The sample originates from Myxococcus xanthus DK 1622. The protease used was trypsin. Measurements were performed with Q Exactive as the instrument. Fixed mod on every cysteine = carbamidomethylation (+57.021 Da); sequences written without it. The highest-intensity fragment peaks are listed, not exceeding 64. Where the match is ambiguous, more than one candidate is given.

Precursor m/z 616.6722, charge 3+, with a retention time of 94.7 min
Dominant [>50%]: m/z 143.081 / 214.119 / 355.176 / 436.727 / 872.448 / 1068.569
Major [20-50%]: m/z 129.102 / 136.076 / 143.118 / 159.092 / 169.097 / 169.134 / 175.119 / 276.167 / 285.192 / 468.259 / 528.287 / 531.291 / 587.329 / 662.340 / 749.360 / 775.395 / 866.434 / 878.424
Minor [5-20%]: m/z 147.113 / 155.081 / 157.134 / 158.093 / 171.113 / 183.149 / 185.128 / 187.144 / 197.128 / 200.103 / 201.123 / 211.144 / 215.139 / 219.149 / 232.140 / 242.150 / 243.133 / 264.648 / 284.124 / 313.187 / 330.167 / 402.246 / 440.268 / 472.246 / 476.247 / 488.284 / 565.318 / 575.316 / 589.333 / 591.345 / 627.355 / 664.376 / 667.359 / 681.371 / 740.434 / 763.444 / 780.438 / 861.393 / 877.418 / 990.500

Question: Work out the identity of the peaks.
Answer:
175.12 → y1 +R
276.17 → y2 +T
476.25 → y4 +AE
589.33 → y5 +L
775.40 → y7 +GE
872.45 → y8 +P
436.73 → y8++
1068.57 → y10 +PV
143.08 → b2 +AA
214.12 → b3 +A
313.19 → b4 +V
667.36 → b7 +PAW
780.44 → b8 +L
158.09 → y1-NH3
285.19 → a4
242.15 → internal AAV
284.12 → internal PGE
355.18 → internal PAW
468.26 → internal PAWL
159.09 → imm. W

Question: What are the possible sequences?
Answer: {"AAAVPAWLPVPGELAETR": "99%"}